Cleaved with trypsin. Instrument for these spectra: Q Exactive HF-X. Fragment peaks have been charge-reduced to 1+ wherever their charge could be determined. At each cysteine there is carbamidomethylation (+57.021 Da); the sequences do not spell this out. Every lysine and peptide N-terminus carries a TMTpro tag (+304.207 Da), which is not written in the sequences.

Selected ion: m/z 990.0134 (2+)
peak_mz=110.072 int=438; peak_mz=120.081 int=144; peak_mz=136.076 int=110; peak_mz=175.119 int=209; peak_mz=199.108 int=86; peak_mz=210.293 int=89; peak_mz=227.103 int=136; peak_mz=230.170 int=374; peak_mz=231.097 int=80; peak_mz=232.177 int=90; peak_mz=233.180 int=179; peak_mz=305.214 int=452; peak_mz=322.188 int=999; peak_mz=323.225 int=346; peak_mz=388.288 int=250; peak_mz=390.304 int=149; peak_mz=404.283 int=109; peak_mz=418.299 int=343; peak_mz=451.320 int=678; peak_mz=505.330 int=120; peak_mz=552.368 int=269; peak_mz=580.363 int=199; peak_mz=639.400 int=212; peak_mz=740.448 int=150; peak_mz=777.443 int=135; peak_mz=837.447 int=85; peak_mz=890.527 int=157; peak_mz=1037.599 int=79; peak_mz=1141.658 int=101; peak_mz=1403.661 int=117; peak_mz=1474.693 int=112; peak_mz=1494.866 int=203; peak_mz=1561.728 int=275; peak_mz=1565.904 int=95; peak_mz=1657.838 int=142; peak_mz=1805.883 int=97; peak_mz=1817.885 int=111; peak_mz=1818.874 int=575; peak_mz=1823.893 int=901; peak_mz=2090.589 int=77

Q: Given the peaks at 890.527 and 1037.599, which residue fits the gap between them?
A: The spacing of 147.072 matches phenylalanine (F), whose residue mass is 147.068.

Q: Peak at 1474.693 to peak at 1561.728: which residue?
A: A difference of 87.035 is observed; it matches serine (S), residue mass 87.032.

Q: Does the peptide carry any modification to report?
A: None to report.

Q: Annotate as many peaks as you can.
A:
y1 175.119
y2 322.188
y12 1403.661
y13 1474.693
y14 1561.728
b1 418.299
b2 505.330
b6 777.443
b7 890.527
b8 1037.599
b13 1657.838
a1 390.304
immonium F 120.081
immonium Y 136.076
intact tag 305.214

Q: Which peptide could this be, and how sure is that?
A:
#1 LSAGSGIFYNVEDFR (almost certain, 99%)

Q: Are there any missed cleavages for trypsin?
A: None were missed.

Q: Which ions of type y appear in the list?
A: y1, y2, y12, y13 and y14.

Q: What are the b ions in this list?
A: b1, b2, b6, b7, b8 and b13.